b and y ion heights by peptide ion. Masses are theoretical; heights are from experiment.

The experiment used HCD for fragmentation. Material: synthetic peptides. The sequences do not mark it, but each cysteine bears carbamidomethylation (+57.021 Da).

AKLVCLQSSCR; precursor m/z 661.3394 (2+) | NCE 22
175.119, 60 [y1]
200.139, 709 [b2]
313.223, 330 [b3]
335.150, 40 [y2]
412.292, 430 [b4]
422.182, 120 [y3]
455.697, 40 [y7²⁺]
505.231, 20 [y8²⁺]
509.214, 340 [y4]
561.773, 170 [y9²⁺]
572.323, 170 [b5]
625.821, 230 [y10²⁺]
637.272, 360 [y5]
685.407, 200 [b6]
750.356, 290 [y6]
813.465, 150 [b7]
900.497, 40 [b8]
910.387, 999 [y7]
1009.455, 649 [y8]
1122.539, 779 [y9]
1147.560, 30 [b10]

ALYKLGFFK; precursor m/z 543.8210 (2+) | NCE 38
147.113, 619 [y1]
185.128, 360 [b2]
294.181, 589 [y2]
295.189, 60 [b5²⁺]
348.192, 40 [b3]
370.229, 60 [y6²⁺]
441.250, 170 [y3]
451.760, 110 [y7²⁺]
476.287, 20 [b4]
498.271, 589 [y4]
508.302, 30 [y8²⁺]
589.371, 40 [b5]
611.355, 999 [y5]
646.392, 80 [b6]
739.450, 599 [y6]
793.461, 70 [b7]
902.513, 669 [y7]
1015.598, 60 [y8]

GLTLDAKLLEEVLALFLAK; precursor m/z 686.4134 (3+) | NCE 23
147.113, 90 [y1]
171.113, 140 [b2]
218.150, 170 [y2]
272.160, 220 [b3]
331.234, 50 [y3]
385.245, 50 [b4]
388.257, 50 [y7²⁺]
478.302, 360 [y4]
500.271, 60 [b5]
527.811, 70 [b10²⁺]
591.386, 320 [y5]
592.332, 480 [b11²⁺]
641.866, 649 [b12²⁺]
662.424, 999 [y6]
698.408, 220 [b13²⁺]
733.927, 240 [b14²⁺]
775.508, 989 [y7]
779.484, 70 [y14²⁺]
812.488, 60 [b8]
836.998, 430 [y15²⁺]
864.003, 60 [b16²⁺]
874.576, 200 [y8]
893.540, 380 [y16²⁺]
925.572, 150 [b9]
944.064, 619 [y17²⁺]
1003.619, 130 [y9]
1054.614, 50 [b10]
1183.657, 320 [b11]
1282.725, 70 [b12]